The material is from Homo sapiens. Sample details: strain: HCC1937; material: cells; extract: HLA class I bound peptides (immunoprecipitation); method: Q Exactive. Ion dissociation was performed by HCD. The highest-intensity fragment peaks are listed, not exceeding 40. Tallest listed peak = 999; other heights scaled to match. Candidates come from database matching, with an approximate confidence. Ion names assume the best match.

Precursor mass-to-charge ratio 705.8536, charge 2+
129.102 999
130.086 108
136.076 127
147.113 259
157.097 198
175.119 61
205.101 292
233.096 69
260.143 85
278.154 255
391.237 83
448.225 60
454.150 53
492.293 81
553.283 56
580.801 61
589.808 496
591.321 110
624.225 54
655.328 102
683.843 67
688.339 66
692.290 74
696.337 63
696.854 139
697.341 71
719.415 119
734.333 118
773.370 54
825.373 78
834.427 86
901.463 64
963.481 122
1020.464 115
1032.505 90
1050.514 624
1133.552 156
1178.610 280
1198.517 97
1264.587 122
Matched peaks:
y1-H2O	129.102
y9	1050.514
y10++	589.808
a2	205.101
y10	1178.610
y1	147.113
y2	278.154
b10	1133.552
p-H2O++	696.854
y8	963.481
b11	1264.587
y6	719.415
b9	1020.464
y5	591.321
y1-NH3	130.086
y11++	655.328
y9-H2O	1032.505
y2-H2O	260.143
y3	391.237
b6	692.290
p-NH3++	697.341
b2	233.096
y10-H2O++	580.801
b4	448.225
Assignment: TMKSEDKAEIMK
Confidence: very strong, 99%
Monoisotopic mass: 1409.6894 Da; Error: +2.3 ppm; Explained intensity: 79%; Backbone bonds with an ion: 9 of 11; Source protein: RNA-binding protein 26 (RBM26, Q5T8P6); Location: 764-775; Organism: Homo sapiens; Order not shown by the fragments: E5-D6, A8-E9